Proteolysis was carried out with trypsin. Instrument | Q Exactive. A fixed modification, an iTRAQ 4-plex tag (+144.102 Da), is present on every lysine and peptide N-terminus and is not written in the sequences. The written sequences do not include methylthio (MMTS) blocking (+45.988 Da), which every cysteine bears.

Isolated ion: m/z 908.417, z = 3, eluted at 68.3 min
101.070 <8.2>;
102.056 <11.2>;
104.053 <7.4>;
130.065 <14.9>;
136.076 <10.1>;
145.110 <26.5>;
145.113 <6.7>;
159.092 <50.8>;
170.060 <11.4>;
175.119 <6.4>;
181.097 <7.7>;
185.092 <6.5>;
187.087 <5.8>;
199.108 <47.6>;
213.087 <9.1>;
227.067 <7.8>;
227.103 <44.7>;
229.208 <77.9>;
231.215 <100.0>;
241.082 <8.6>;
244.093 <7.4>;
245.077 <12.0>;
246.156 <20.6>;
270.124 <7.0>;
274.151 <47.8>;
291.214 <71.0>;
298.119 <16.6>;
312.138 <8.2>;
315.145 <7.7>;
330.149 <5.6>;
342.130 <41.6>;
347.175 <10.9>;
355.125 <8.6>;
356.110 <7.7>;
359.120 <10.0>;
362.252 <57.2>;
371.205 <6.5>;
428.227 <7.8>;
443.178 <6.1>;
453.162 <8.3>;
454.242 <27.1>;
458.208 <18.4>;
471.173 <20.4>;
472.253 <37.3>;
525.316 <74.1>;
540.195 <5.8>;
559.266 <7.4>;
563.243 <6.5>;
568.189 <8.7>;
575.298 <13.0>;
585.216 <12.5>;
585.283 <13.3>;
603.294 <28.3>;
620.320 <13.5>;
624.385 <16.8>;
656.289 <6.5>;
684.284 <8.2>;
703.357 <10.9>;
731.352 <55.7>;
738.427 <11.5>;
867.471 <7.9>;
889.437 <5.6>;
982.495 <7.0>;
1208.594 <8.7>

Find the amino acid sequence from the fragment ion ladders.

A neutral mass of 2722.229 Da follows from the precursor at m/z 908.417 with charge 3+.

y-ion series, C-terminus onward, starting at 19.018 (water plus a proton):
y1 291.214: +272.196 = K(+144.10)
y2 362.252: +71.038 = A
y3 525.316: +163.064 = Y
y4 624.385: +99.069 = V
y5 738.427: +114.042 = N
y6 867.471: +129.044 = E
y7 982.495: +115.024 = D
y9 1208.594: +226.099 = tentatively E + P, order unknown
Final y -> MH+: 1514.64 = residues left unassigned

b series, read from the N-terminus, beginning at a proton (1.007):
b1 274.151: +273.144 = E with the terminal +144.10
b2 371.205: +97.054 = P
b3 472.253: +101.048 = T
b4 603.294: +131.041 = M
b5 731.352: +128.058 = Q

Across the two ladders, b 731.352 to the complement of y 1208.594: 784.30 = residues left unassigned

Result: EPTMQ[gap 784.30][gap 226.099]DENVYAK, incomplete where a mass is shown.

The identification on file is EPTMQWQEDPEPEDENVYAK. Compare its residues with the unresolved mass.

WQEDPE accounts for the 784.30 gap (calc. 784.303).
PE accounts for the 226.099 gap (calc. 226.095).
Whole peptide: calculated 2722.231 Da, measured 2722.229.

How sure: high, 99%
Ions assigned: immonium Q = 101.07, immonium E = 102.06, immonium M = 104.05, immonium Y = 136.08, intact tag = 145.11, immonium W = 159.09, int. PT-H2O = 181.10, int. DP-CO = 185.09, int. PT = 199.11, int. DP = 213.09, int. ED-H2O = 227.07, int. PE = 227.10, int. EN = 244.09, int. ED = 245.08, a1 = 246.16, b1 = 274.15, y1 = 291.21, int. PTM-H2O = 312.14, int. QW = 315.15, int. PTM = 330.15, int. EDP = 342.13, int. DEN = 359.12, y2 = 362.25, b2 = 371.21, b3-H2O = 454.24, int. PTMQ = 458.21, int. EDPE = 471.17, b3 = 472.25, y3 = 525.32, a4 = 575.30, int. PEDEN = 585.22, b4-H2O = 585.28, b4 = 603.29, y4 = 624.39, int. PEDENV = 684.28, a5 = 703.36, b5 = 731.35, y5 = 738.43, y6 = 867.47, y7 = 982.50, y9 = 1208.59